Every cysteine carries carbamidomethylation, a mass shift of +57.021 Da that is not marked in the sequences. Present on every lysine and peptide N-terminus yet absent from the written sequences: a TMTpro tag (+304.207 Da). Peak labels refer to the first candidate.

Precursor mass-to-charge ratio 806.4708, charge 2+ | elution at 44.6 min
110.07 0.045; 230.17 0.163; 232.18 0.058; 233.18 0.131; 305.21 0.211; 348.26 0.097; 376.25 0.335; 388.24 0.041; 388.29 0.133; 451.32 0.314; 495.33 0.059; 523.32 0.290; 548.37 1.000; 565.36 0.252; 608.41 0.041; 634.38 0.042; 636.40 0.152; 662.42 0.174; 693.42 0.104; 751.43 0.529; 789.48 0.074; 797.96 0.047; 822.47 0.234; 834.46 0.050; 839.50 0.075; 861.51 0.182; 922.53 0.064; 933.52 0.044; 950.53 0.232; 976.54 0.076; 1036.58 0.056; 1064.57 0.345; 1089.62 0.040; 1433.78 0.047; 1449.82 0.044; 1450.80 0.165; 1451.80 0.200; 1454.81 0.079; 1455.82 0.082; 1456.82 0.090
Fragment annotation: 305.21 intact tag, 348.26 a1, 376.25 b1, 451.32 y1, 495.33 a2, 523.32 b2, 548.37 y2, 608.41 a3, 636.40 b3, 662.42 y3, 751.43 b4, 797.96 prec-17^2+, 822.47 b5, 861.51 y5, 922.53 a6, 950.53 b6, 976.54 y6, 1036.58 a7, 1064.57 b7, 1089.62 y7
Candidate sequences:
1. AFLDAQNPK (99%)
Modifications: only the fixed ones
Chemical formula: C61[13C]14H120N14[15N]4O20
Precursor error: -0.4 ppm
Matched intensity: 70%
Cleavages seen: 8 of 8
Source protein: Rho guanine nucleotide exchange factor TIAM1 (TIAM1, Q13009)
Protein positions: 1167-1175
Neutral mass: 1610.927 Da

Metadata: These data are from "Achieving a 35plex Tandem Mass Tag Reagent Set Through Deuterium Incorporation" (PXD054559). In terms of species, the sample is from Homo sapiens. Conditions of this sample: material: cells. The peptides result from digestion with trypsin. Precursors were fragmented using HCD.